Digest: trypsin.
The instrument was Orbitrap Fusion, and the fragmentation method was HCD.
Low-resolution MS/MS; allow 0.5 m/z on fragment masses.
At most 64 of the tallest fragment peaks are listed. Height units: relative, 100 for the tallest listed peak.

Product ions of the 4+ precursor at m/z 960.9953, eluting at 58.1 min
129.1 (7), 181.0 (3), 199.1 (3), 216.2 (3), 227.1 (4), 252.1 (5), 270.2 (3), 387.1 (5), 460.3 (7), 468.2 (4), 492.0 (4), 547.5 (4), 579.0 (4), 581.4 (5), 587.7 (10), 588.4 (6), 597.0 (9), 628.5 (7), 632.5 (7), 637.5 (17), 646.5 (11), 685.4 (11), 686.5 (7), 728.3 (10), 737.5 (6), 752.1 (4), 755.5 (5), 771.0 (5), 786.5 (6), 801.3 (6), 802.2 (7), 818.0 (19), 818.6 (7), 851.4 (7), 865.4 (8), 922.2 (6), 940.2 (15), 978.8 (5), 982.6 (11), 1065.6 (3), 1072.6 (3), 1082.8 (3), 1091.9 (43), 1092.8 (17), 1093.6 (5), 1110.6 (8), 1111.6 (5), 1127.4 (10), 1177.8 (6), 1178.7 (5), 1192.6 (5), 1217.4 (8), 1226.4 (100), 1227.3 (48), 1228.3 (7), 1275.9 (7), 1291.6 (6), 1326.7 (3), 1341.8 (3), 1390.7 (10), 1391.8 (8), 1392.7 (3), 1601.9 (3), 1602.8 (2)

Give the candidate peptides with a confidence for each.
1) TNM(+15.99)SSVKTPETVVPTAPELQISTSTDQPVTPKPTSR (99%)

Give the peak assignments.
199.1: b2-NH3, 216.2: b2, 460.3: y4, 588.4: y5, 597.0: b11²⁺, 637.5: b12-H2O²⁺, 646.5: b12²⁺, 685.4: y6, 728.3: y20³⁺, 786.5: y7, 818.0: y23³⁺, 865.4: b8, 922.2: y17²⁺, 978.8: y18²⁺, 982.6: y9, 1091.9: y20²⁺, 1110.6: y10, 1127.4: y21²⁺, 1177.8: y22²⁺, 1192.6: b11, 1226.4: y23²⁺, 1275.9: y24²⁺, 1291.6: b12, 1326.7: y12, 1390.7: b13, 1391.8: b13 13C, 1601.9: y15, 1602.8: y15 13C

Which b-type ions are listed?
b2, b8, b11, b12 and b13.

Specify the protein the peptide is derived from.
Mediator of DNA damage checkpoint protein 1 (MDC1, Q14676), residues 1314 to 1349.